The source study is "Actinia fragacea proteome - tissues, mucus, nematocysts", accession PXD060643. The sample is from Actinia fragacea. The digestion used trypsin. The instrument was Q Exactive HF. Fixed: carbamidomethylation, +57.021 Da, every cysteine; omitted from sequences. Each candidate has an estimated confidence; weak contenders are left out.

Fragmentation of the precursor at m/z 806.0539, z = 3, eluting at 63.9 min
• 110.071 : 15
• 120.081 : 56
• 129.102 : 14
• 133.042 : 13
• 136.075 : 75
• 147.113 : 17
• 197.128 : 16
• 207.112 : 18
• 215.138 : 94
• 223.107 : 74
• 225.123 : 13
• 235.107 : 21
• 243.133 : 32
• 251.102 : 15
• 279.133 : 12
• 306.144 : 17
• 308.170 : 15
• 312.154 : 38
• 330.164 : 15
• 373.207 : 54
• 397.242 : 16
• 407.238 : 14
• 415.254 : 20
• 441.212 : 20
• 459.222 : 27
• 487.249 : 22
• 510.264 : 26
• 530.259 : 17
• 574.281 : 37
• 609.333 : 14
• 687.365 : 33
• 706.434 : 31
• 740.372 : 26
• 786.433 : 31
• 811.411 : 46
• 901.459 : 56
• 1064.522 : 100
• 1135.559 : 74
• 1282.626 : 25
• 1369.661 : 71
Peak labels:
- y4+, 510.26
- y5+ +V, 609.33
- y6+ +M, 740.37
- y7+ +A, 811.41
- b3+ +GHL, 308.17
- b4+ +V, 407.24
- imm. H, 110.07
- imm. F, 120.08
- imm. C(cam), 133.04
- imm. Y, 136.08
Proposed sequence: GHLVPAQTYSYDCIAMVSTFR
Confidence: good
Chemical formula: C107H162N28O32S2; Monoisotopic mass: 2415.1351 Da; Explained intensity: 22%; Bonds covered: 6 of 20; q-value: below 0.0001; From protein: Uncharacterized protein LOC116296184 (LOC116296184, A0A6P8HXF8); Order not shown by the fragments: G1-L3, P5-I14, S18-R21